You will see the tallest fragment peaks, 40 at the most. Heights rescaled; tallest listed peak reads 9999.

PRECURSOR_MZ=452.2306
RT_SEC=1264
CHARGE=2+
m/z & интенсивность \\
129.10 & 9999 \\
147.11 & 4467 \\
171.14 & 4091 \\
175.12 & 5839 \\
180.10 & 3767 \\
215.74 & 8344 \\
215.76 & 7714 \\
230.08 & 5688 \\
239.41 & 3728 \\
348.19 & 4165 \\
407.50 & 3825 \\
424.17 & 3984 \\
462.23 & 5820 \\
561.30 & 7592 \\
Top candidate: NDIVNGGSK
Match probability: 0.99
Chemical formula: C36H62N12O15 | Monoisotopic mass: 902.4458 Da | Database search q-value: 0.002 | Measured neutral mass: 902.447 Da | Cleavage: one end was not made by the enzyme | Order not fixed by the main ion series: N1-D2, G6-S8
Peaks accounted for:
147.11	y1
348.19	y4
462.23	y5
561.30	y6
230.08	b2
129.10	y1-H2O

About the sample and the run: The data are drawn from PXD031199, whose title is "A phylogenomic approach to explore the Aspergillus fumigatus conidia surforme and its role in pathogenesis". The sample: material: conidial surface peptides (trypsin shaving); medium: potato dextrose agar. Enzymatic digestion was performed using trypsin. Mass spectrometer: Q Exactive HF.